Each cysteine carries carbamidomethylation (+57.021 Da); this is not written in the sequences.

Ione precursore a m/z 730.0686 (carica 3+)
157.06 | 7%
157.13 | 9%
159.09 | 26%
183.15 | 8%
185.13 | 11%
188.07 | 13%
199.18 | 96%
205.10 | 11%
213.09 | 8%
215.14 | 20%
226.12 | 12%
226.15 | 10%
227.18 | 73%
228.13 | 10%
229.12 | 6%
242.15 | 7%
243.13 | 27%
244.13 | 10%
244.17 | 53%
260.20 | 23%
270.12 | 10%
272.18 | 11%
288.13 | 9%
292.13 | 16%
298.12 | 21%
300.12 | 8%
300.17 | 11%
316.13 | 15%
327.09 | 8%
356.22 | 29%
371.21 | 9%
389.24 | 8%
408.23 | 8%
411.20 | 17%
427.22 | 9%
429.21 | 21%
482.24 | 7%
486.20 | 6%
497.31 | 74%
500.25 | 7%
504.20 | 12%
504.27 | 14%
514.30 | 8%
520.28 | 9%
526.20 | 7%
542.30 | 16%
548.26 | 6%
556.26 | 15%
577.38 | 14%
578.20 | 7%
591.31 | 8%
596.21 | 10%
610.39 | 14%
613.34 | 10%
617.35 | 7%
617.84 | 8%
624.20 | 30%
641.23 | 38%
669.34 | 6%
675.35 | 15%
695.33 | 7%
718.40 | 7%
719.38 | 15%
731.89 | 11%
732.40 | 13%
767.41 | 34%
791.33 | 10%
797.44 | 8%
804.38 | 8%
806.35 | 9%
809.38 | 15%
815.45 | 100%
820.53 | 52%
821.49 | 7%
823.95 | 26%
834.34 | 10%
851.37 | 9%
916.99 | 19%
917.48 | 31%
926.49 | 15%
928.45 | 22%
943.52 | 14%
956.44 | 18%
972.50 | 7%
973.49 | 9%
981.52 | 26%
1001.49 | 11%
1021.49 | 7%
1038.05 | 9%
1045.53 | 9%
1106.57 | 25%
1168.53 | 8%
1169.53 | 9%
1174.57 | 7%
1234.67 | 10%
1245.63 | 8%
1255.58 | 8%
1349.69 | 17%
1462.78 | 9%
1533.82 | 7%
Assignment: ILEWLALDKYQPTIDEIK [confident, 99%]
Intensity explained: 57%
Protein match: Phosphoglucomutase-2 (NEMVEDRAFT_v1g163252, A7RVP4)
Position in protein: 21-38
Organism: Nematostella vectensis
Measured neutral mass: 2187.184 Da
Annotated peaks: y7 (815.45); a2 (199.18); b2 (227.18); y13²⁺ (767.41); b3 (356.22); internal LE (243.13); y14²⁺ (823.95); y16²⁺ (981.52); imm W (159.09); y9 (1106.57); y2 (260.20); internal LEW (429.21); internal EW-H2O (298.12); internal TI (215.14); y15²⁺ (916.99); y11 (1349.69); internal LEW-H2O (411.20); b4 (542.30); internal YQ (292.13); internal EW (316.13); y11²⁺ (675.35); y8-NH3 (926.49); internal PTIDE (556.26); y8 (943.52); y12²⁺ 13C (732.40); internal QP (226.12); internal LA (185.13); y12²⁺ (731.89); y5-H2O²⁺ (300.17); internal DK (244.13); y10 (1234.67); internal PTID (427.22); internal EW-CO (288.13); internal LA-CO (157.13); y17²⁺ (1038.05); internal LDKY (520.28); y12 (1462.78); internal WLA (371.21); y3 (389.24); y7²⁺ (408.23); y7-H2O (797.44); y10²⁺ (617.84); a4 (514.30); y5 (617.35); y6 (718.40); internal EWLA (500.25); b7-H2O (821.49); y16-H2O²⁺ (972.50); y13 (1533.82); internal LD (229.12); internal PTIDEI (669.34)

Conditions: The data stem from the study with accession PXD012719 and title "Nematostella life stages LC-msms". The biological source of the sample is Nematostella vectensis. The digestion used trypsin. Spectra were recorded on Q Exactive using HCD fragmentation.